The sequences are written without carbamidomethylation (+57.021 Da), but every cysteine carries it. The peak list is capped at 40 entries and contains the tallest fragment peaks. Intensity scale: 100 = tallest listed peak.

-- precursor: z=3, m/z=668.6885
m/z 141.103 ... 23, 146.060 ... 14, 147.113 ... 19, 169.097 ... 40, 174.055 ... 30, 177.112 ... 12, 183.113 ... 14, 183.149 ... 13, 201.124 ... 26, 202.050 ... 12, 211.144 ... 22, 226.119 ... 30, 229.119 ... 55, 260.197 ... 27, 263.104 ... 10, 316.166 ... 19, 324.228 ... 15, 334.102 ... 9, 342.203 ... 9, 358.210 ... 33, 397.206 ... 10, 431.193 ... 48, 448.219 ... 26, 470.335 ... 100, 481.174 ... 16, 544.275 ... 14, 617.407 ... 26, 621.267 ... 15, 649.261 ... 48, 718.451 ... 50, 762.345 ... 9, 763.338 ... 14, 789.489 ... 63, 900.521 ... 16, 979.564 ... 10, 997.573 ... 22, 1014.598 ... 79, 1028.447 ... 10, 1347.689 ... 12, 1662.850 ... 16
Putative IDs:
- LDIPAFDW(+31.99)PQATFPLLK, high, 85%
- other, very low, 15%
Monoisotopic mass: 2003.0404 Da; Bond coverage: 10 of 16; Precursor neutral mass: 2003.044 Da; Residues whose order the peaks leave open: L1-D2, P4-F6, D7-W8, P9-Q10, P14-L15
Fragment matches: internal PA-CO (141.103), y(1) (147.113), internal PA (169.097), internal IP-CO (183.149), a(2) (201.124), internal IP (211.144), internal PQ (226.119), b(2) (229.119), y(2) (260.197), internal FD (263.104), internal PAF (316.166), internal PLL (324.228), internal DW(+31.99) (334.102), b(3) (342.203), internal FPL (358.210), internal DIPA (397.206), internal PAFD (431.193), internal QATF (448.219), y(4) (470.335), internal FDW(+31.99) (481.174), y(5) (617.407), internal PAFDW(+31.99) (649.261), y(6) (718.451), y(7) (789.489), y(8)-NH3 (900.521), y(9)-NH3 (997.573), y(9) (1014.598), y(11) (1347.689), y(14) (1662.850)

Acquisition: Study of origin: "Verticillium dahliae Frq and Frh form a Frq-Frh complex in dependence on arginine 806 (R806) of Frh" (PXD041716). The sample derives from Verticillium dahliae JR2. Proteolytic enzyme: trypsin. What were the spectra measured on? Q Exactive HF. Multiply charged fragments may be listed at their singly charged m/z, since the data were charge-deconvoluted.